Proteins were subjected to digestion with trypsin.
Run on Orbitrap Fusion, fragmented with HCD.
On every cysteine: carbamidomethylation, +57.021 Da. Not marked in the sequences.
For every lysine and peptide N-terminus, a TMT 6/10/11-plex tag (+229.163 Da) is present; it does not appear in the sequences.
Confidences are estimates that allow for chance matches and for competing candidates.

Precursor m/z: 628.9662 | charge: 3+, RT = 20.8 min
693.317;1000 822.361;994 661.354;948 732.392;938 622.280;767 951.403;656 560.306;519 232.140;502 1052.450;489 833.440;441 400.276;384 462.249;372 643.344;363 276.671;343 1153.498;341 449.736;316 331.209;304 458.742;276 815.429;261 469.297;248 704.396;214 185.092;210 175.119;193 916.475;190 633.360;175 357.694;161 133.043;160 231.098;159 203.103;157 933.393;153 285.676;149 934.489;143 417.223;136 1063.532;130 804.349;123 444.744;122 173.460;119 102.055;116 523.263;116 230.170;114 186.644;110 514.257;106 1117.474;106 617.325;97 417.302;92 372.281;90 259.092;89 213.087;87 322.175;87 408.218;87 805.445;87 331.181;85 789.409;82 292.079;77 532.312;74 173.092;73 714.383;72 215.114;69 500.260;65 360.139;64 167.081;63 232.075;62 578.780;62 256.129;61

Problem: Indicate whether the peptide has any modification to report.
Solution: None to report.

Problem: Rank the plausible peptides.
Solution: GICTATTEEACMVGR, probability 0.99

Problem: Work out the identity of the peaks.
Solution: 102.055 = imm(E); 133.043 = imm(C(cam)); 173.092 = int. TA; 175.119 = y1; 185.092 = int. TT-H2O; 203.103 = int. TT; 213.087 = int. TE-H2O; 215.114 = y2-NH3; 230.170 = whole tag; 231.098 = int. TE; 232.075 = int. AC; 232.140 = y2; 259.092 = int. EE; 292.079 = int. CM; 331.209 = y3; 360.139 = int. TEE; 372.281 = a2; 400.276 = b2; 462.249 = y4; 532.312 = a3; 560.306 = b3; 622.280 = y5; 633.360 = a4; 643.344 = b4-H2O; 661.354 = b4; 693.317 = y6; 704.396 = a5; 714.383 = b5-H2O; 732.392 = b5; 804.349 = y7-H2O; 805.445 = a6; 815.429 = b6-H2O; 822.361 = y7; 833.440 = b6; 916.475 = b7-H2O; 933.393 = y8-H2O; 934.489 = b7; 951.403 = y8; 1052.450 = y9; 1063.532 = b8; 1153.498 = y10

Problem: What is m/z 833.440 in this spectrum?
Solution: That's b6 at m/z 833.440, in other words the first 6 residues (GICTAT), charge 1+.

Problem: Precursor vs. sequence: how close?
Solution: With a calculated m/z of 628.9654, the error comes to +1.3 ppm.